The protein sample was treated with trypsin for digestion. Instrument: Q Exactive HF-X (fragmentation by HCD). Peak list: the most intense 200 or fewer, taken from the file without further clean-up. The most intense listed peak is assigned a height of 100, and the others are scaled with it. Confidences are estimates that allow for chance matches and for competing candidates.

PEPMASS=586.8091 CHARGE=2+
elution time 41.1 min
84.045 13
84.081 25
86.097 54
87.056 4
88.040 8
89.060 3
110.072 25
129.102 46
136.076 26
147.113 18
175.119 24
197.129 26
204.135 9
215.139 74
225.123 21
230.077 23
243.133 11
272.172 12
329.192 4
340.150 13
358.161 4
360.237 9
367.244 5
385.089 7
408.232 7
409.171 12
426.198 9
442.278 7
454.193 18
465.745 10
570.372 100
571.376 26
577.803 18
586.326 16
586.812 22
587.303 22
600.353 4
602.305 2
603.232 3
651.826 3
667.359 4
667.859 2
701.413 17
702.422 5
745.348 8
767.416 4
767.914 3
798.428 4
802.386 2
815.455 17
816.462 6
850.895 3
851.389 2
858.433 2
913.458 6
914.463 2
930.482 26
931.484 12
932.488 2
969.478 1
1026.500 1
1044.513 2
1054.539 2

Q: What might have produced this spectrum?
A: ELDNMPLRGK
Assignment confidence: almost certain
Alternatives: nothing close

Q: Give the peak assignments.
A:
- y5, 570.372
- a2, 215.139
- immonium L/I, 86.097
- y1-H2O, 129.102
- y8, 930.482
- y5 13C, 571.376
- immonium K-NH3, 84.081
- internal DN, 230.077
- precursor 2+, 586.812
- b2-H2O, 225.123
- precursor-H2O 2+, 577.803
- b4-H2O, 454.193
- y1, 147.113
- y6, 701.413
- y7, 815.455
- b3-H2O, 340.150
- immonium E-H2O, 84.045
- y8 13C, 931.484
- b2, 243.133
- y8 2+, 465.745
- y2, 204.135
- y3, 360.237
- immonium D, 88.040
- y7 2+, 408.232
- y7 13C, 816.462
- y8-NH3, 913.458
- y6 13C, 702.422
- internal PLR, 367.244
- b3, 358.161
- immonium N, 87.056
- y7-NH3, 798.428
- y8 13C2, 932.488
- y8-NH3 13C, 914.463
- b8, 969.478
- b9, 1026.500

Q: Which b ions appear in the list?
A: b2, b3, b8 and b9.

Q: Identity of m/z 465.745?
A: What appears at m/z 465.745 is y8 2+, namely the last 8 residues (DNMPLRGK), charge 2+.

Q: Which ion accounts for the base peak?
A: m/z 570.372 represents y5, namely the last 5 residues (PLRGK), charge 1+.

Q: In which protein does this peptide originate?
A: Non-POU domain-containing octamer-binding protein (Nono, Q99K48), residues 130 to 139.